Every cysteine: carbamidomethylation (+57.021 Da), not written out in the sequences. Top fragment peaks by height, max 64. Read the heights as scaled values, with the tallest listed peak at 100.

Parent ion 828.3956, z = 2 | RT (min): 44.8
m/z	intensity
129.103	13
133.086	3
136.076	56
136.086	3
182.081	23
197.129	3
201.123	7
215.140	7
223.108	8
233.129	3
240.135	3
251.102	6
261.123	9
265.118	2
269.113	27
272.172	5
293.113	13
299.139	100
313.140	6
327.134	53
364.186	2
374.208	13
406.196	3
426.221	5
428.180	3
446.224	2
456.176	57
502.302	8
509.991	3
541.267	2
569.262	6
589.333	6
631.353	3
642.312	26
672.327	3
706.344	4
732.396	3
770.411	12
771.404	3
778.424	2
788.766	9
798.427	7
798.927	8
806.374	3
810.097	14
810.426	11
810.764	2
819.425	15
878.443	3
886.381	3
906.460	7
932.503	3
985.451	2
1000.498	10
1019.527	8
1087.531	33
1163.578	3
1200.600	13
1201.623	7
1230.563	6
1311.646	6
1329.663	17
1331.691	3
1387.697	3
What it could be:
1. YYEISTEKPYLSY, 99%
PTMs: none; Formula: C79H110N14O25; Matched intensity: 70%; Cleavages seen: 8 of 12; Order taken from the database: T6-E7, P9-L11
Ion assignments:
| m/z | ion |
|---|---|
| 182.081 | y1 |
| 269.113 | y2 |
| 642.312 | y5 |
| 770.411 | y6 |
| 1000.498 | y8 |
| 1087.531 | y9 |
| 1329.663 | y11 |
| 327.134 | b2 |
| 456.176 | b3 |
| 569.262 | b4 |
| 886.381 | b7 |
| 251.102 | y2-H2O |
| 364.186 | y3-H2O |
| 1311.646 | y11-H2O |
| 299.139 | a2 |
| 428.180 | a3 |
| 541.267 | a4 |
| 201.123 | int. IS |
| 233.129 | int. PY-CO |
| 261.123 | int. PY |
| 265.118 | int. YE-CO |
| 293.113 | int. YE |
| 374.208 | int. PYL |
| 406.196 | int. YEI |
| 446.224 | int. STEK |
| 502.302 | int. KPYL |
| 136.076 | Y immonium |

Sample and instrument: Organism(s): Homo sapiens. Method used for fragmentation: HCD.